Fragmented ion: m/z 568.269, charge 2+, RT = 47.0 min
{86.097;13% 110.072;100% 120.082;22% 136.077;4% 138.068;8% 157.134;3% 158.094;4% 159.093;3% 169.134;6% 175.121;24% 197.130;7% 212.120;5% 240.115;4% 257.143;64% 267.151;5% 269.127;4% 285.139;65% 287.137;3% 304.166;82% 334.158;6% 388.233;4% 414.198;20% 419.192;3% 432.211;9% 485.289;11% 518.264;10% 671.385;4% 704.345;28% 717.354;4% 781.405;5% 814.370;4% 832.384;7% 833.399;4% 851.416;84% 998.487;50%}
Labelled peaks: imm H 110.072, imm F 120.082, y1-NH3 158.094, imm W 159.093, y1 175.121, a2 257.143, b2 285.139, y2-NH3 287.137, y2 304.166, internal-FW 334.158, b3-H2O 414.198, y3 419.192, b3 432.211, y4 518.264, y5 704.345, b5 717.354, b6-H2O 814.370, b6 832.384, y6-H2O 833.399, y6 851.416, y7 998.487
Proposed sequence: HFFWVDER
Probability: 99%
Close rivals: none close
PTMs: none
Share of listed intensity explained: 88%
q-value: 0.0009
Precursor neutral mass: 1134.523 Da
Peptide ends: one end was not made by the enzyme
Stretches of unproven order: none

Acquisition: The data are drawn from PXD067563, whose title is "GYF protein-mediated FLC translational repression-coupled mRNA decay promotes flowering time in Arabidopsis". The sample derives from Arabidopsis thaliana. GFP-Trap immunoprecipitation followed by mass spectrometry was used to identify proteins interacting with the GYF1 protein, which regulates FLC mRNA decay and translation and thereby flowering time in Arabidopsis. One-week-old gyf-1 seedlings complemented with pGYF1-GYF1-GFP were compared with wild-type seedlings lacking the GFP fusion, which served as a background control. Sample conditions: material: seedlings; time: 1 week old; genotype: wild type; treatment: GFP-Trap pull-down; extract: GFP-Trap immunoprecipitate, on-bead digest. The digest was prepared with trypsin. MS2 spectra: HCD, acquired on Orbitrap Eclipse.